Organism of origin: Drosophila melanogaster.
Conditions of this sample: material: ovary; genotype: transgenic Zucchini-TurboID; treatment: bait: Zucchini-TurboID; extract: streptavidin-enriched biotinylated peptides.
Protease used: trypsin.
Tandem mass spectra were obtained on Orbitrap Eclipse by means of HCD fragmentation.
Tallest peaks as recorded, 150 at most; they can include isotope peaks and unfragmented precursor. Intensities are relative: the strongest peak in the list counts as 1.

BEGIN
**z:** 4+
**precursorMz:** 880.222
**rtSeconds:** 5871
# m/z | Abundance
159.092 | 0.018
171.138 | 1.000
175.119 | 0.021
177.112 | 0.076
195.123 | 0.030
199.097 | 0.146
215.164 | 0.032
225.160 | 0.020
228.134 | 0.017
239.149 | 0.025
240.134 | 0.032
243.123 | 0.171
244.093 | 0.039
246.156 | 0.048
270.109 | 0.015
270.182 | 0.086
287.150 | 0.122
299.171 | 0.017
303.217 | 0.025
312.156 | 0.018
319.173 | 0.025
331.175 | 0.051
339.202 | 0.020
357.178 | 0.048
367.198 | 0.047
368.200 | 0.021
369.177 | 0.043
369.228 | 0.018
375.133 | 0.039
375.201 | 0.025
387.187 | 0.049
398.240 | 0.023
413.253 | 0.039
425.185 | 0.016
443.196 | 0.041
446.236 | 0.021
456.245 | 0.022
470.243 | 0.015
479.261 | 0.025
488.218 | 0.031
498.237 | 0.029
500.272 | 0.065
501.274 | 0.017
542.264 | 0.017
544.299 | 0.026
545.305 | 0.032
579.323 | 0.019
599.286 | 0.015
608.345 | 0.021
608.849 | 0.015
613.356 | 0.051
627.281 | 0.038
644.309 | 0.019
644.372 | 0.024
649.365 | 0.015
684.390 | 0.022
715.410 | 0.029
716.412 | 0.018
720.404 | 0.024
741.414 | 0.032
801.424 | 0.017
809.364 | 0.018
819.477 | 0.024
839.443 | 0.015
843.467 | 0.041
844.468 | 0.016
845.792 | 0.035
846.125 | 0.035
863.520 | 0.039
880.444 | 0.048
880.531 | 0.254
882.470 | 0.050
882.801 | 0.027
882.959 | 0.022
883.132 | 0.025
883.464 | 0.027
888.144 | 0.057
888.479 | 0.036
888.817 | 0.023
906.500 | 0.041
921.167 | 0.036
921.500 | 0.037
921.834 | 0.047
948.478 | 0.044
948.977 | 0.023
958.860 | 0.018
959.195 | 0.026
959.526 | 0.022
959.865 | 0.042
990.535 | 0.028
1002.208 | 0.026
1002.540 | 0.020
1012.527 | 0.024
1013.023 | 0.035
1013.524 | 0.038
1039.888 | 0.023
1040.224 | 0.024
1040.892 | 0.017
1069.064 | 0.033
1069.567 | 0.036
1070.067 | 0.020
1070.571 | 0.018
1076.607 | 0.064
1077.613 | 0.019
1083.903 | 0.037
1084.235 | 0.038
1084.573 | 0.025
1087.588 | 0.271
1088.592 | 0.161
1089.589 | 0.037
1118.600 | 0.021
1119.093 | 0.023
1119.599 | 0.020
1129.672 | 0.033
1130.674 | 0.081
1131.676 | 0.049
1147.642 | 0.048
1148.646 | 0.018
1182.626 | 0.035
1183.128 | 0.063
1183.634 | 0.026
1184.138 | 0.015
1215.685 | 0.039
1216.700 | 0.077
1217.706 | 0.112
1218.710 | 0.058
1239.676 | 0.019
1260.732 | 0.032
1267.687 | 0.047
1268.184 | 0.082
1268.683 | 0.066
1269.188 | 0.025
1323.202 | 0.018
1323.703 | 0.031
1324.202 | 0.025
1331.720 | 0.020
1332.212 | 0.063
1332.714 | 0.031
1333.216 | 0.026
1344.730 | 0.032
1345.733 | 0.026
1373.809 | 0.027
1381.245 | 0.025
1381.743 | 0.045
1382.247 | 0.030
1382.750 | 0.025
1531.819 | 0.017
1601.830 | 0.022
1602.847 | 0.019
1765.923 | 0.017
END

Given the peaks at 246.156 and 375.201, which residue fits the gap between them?
The observed gap, 129.045, agrees with the residue mass of glutamate (E), 129.043.

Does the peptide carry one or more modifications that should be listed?
No modification to report.

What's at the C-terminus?
That is arginine (R).

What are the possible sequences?
#1 VGIMNELVQGIQVIKMYAWEKPFQAVVAEAR (confidence 99%)

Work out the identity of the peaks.
159.092: imm. W, 175.119: y1, 246.156: y2, 270.182: b3, 299.171: QGI internal, 357.178: NEL internal, 375.133: MNE internal, 375.201: y3, 398.240: LVQG internal, 446.236: y4, 456.245: NELV internal, 488.218: IMNE internal, 498.237: b5-NH3, 544.299: y10++, 545.305: y5, 608.345: y11++, 608.849: y11++ iso1, 627.281: b6-NH3, 644.309: b6, 644.372: y6, 715.410: y7, 716.412: y7 iso1, 801.424: y14++, 839.443: b8-NH3, 843.467: y8, 844.468: y8 iso1, 882.959: y15++, 883.464: y15++ iso1, 888.144: y23+++, 888.479: y23+++ iso1, 888.817: y23+++ iso2, 921.167: y24+++, 921.500: y24+++ iso1, 921.834: y24+++ iso2, 948.478: y16++, 948.977: y16++ iso1, 958.860: y25+++, 959.195: y25+++ iso1, 959.526: y25+++ iso2, 959.865: y25+++ iso3, 990.535: y9, 1012.527: y17++, 1013.023: y17++ iso1, 1013.524: y17++ iso2, 1039.888: y27+++, 1040.224: y27+++ iso1, 1069.064: y18++, 1069.567: y18++ iso1, 1070.067: y18++ iso2, 1070.571: y18++ iso3, 1087.588: y10, 1088.592: y10 iso1, 1089.589: y10 iso2, 1118.600: y19++, 1119.093: y19++ iso1, 1119.599: y19++ iso2, 1182.626: y20++, 1183.128: y20++ iso1, 1183.634: y20++ iso2, 1184.138: y20++ iso3, 1215.685: y11, 1267.687: y22++, 1268.184: y22++ iso1, 1268.683: y22++ iso2, 1269.188: y22++ iso3, 1323.202: y23-NH3++, 1323.703: y23-NH3++ iso1, 1324.202: y23-NH3++ iso2, 1331.720: y23++, 1344.730: y12, 1345.733: y12 iso1, 1381.245: y24++, 1381.743: y24++ iso1, 1382.247: y24++ iso2, 1382.750: y24++ iso3, 1601.830: y14, 1602.847: y14 iso1

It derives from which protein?
RE51716p (CG5789, A8WHL5), residues 352 to 382; the same sequence is also encoded elsewhere (other genes: 1).

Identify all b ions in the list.
b3 and b6.

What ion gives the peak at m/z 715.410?
m/z 715.410 is labelled y7, which refers to the last 7 residues (AVVAEAR), charge 1+.